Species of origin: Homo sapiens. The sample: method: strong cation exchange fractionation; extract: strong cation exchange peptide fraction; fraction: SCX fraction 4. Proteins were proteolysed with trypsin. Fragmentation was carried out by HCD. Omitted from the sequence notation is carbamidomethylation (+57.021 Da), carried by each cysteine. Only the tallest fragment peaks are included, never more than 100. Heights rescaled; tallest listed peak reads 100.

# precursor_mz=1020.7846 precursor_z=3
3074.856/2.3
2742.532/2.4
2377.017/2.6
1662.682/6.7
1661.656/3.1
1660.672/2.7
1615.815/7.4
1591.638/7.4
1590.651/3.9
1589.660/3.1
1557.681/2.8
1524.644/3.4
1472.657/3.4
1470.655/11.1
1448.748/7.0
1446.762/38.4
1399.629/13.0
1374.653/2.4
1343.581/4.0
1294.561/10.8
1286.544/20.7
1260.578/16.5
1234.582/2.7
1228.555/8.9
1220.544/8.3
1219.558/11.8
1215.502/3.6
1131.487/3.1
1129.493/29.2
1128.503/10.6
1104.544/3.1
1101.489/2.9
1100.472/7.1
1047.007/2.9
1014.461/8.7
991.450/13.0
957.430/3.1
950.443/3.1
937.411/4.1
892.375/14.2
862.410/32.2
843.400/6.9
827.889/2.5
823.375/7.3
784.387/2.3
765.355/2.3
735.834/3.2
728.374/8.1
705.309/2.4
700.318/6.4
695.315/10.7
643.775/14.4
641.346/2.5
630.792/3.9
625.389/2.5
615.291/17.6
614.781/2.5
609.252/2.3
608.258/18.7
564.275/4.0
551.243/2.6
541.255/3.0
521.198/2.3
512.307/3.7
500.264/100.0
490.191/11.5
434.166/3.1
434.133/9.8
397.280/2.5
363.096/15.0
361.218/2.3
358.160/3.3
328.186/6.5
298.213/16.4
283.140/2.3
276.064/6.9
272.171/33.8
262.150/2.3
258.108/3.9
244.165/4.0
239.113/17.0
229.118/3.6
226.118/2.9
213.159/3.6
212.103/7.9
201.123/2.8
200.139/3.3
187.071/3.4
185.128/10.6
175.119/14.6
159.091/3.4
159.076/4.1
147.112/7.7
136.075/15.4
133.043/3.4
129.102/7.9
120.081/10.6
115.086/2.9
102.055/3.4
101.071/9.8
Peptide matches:
- THPDLMQNYDALASCDVN(deam)GNDLDPMPR 0.90
Formula: C126H194N36O47S3 | Calculated monoisotopic mass: 3059.3059 Da | Mass error: +8.5 ppm | Source protein: Proprotein convertase subtilisin/kexin type 5 (PCSK5, Q92824) | Observed mass: 3059.332 Da | Order not shown by the fragments: T1-H2, P3-L5, P24-M25
Interpreted peaks: 101.071 immonium Q, 133.043 immonium C(cam), 136.075 immonium Y, 159.076 AS internal, 175.119 y1+, 185.128 AL internal, 187.071 DA internal, 201.123 DL-CO internal, 229.118 DL internal, 239.113 b2+, 272.171 y2+, 276.064 CD internal, 363.096 SCD internal, 434.133 ASCD internal, 500.264 y4+, 521.198 QNYD internal, 564.275 b5+, 608.258 b10++, 614.781 y11++, 615.291 y5+, 643.775 b11++, 695.315 b6+, 700.318 b12++, 728.374 y6+, 735.834 b13++, 823.375 b7+, 843.400 y7+, 937.411 b8+, 957.430 y8+, 1014.461 y9+, 1100.472 b9+, 1129.493 y10+, 1215.502 b10+, 1228.555 y11+, 1286.544 b11+, 1343.581 y12+, 1399.629 b12+, 1470.655 b13+, 1557.681 b14+, 1590.651 y14+